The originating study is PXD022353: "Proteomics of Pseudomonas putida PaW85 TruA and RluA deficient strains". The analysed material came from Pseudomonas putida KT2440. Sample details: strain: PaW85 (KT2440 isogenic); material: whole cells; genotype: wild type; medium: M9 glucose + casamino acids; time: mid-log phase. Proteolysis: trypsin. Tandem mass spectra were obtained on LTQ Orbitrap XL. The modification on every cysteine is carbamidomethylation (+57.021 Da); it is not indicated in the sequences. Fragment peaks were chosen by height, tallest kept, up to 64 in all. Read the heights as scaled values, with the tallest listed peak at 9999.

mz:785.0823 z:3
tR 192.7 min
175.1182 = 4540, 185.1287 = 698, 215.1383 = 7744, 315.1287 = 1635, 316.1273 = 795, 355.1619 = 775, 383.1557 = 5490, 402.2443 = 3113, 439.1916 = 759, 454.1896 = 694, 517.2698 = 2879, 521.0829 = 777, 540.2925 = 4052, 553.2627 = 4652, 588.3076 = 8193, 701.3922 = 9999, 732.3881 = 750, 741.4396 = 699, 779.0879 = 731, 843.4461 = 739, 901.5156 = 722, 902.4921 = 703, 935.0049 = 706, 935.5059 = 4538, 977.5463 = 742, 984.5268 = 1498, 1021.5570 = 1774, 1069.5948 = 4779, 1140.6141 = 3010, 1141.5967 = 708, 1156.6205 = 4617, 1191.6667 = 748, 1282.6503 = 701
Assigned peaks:
m/z 701.3922: y6
m/z 588.3076: y5
m/z 383.1557: b4-NH3
m/z 1069.5948: y10
m/z 553.2627: b6-NH3
m/z 1156.6205: y11
m/z 175.1182: y1
m/z 402.2443: y3
m/z 517.2698: y4
m/z 901.5156: y8
m/z 185.1287: int(AI)
Top candidate: NGDIVAIDGVDKSPATVLADLNR
Probability correct: 90%
Mods: none
Chemical formula: C100H169N29O36
Precursor mass error: -1.5 ppm
Backbone bonds with an ion: 8 of 22
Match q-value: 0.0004
Organism: Pseudomonas putida
Measured neutral mass: 2352.225 Da